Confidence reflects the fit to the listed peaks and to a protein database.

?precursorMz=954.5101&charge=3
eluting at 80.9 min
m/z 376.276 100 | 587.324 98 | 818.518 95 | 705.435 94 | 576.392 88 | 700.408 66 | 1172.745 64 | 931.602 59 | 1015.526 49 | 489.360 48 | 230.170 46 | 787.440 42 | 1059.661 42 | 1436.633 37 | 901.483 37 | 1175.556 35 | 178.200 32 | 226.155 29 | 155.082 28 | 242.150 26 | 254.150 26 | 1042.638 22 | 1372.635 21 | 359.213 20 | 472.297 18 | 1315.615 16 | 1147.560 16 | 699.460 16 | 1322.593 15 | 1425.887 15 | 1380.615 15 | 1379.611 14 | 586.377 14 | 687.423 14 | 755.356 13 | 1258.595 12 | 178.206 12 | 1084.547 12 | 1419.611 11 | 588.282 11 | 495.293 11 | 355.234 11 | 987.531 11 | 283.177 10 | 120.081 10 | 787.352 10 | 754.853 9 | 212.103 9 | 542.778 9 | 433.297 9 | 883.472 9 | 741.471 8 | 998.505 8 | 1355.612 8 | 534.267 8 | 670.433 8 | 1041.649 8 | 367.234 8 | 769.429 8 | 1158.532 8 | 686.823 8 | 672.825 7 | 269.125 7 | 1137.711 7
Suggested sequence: (tmt)-ELDLSNNC(cam)M(ox)GGPGVLQLLESLK(tmt), 0.99
Modified residues: a TMT 6/10/11-plex tag on the N-terminus, carbamidomethylation on C8, oxidation on M9 and a TMT 6/10/11-plex tag on K22
Chemical formula: C117[13C]8H211N29[15N]2O40S2
Monoisotopic mass: 2860.5080 Da
Intensity explained: 85%
Cleavages seen: 19 of 21
Protein match: Ribonuclease inhibitor (Rnh1, Q91VI7)
Taxon: Mus musculus
Order taken from the database: P12-V14
What each peak is: 376.276 [y1+], 587.324 [b3+], 818.518 [y5+], 705.435 [y4+], 576.392 [y3+], 700.408 [b4+], 1172.745 [y8+], 931.602 [y6+], 1015.526 [b7+], 489.360 [y2+], 230.170 [intact tag], 787.440 [b5+], 1059.661 [y7+], 1436.633 [b11+], 901.483 [b6+], 1175.556 [b8+], 155.082 [int(GP)], 242.150 [int(LQ)], 254.150 [int(PGV)], 1042.638 [y7-NH3+], 1372.635 [b11-CH4SO+], 359.213 [b1+], 472.297 [b2+], 1315.615 [b10-CH4SO+], 1147.560 [a8+], 1322.593 [b9+], 1425.887 [y11+], 1380.615 [b10+ 13C], 1379.611 [b10+], 687.423 [y4-H2O+], 1258.595 [b9-CH4SO+], 1419.611 [b11-NH3+], 495.293 [int(PGVLQ)], 355.234 [int(LQL)], 987.531 [a7+], 212.103 [int(GGP)], 883.472 [b6-H2O+], 998.505 [b7-NH3+], 1041.649 [y7-H2O+], 367.234 [int(PGVL)], 769.429 [b5-H2O+], 1158.532 [b8-NH3+], 269.125 [int(GGPG)]

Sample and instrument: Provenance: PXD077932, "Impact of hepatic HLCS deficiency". In terms of species, the sample is from Mus musculus. Recorded for this sample: run type: fraction series; material: liver; genotype: Hlcs floxed; time: 24 h fasted; tmt mix: eGFP-injected control and iCre-injected Hlcs liver knockout; fraction: 10. Cleavage enzyme: trypsin. Instrument: Orbitrap Fusion Lumos, HCD.